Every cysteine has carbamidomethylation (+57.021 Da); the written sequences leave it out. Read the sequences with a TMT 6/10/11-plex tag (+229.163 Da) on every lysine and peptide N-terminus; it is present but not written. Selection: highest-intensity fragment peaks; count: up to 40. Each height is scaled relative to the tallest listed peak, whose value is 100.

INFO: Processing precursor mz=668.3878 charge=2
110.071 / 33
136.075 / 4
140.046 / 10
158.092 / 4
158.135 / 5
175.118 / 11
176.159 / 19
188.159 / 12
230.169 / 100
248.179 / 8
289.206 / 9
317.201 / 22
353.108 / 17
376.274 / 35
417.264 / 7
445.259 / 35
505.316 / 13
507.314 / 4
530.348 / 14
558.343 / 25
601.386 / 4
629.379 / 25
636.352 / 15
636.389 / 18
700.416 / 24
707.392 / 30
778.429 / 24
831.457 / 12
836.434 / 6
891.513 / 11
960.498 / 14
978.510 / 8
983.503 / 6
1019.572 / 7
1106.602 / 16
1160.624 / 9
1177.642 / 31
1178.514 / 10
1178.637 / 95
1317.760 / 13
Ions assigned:
376.274	y1+ +K
505.316	y2+ +E
636.352	y3+ +M
707.392	y4+ +A
778.429	y5+ +A
891.513	y6+ +L
1019.572	y7+ +Q
317.201	b1+ +S
445.259	b2+ +Q
558.343	b3+ +L
629.379	b4+ +A
700.416	b5+ +A
831.457	b6+ +M
960.498	b7+ +E
289.206	a1+
417.264	a2+
530.348	a3+
601.386	a4+
230.169	intact tag
Top hit: SQLAAMEK
Confidence: firm
Mods: only the fixed ones; Formula: C52[13C]8H104N12[15N]2O17S; Theoretical neutral mass: 1334.7634 Da; Mass error: -1.7 ppm; Explained intensity: 56%; Backbone bonds with an ion: 7 of 7; Stretches of unproven order: none

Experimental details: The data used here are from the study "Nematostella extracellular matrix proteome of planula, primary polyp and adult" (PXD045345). Taxonomy: Nematostella vectensis. Recorded for this sample: material: decellularized mesoglea (extracellular matrix). Proteins were subjected to digestion with trypsin. Source instrument: Q Exactive.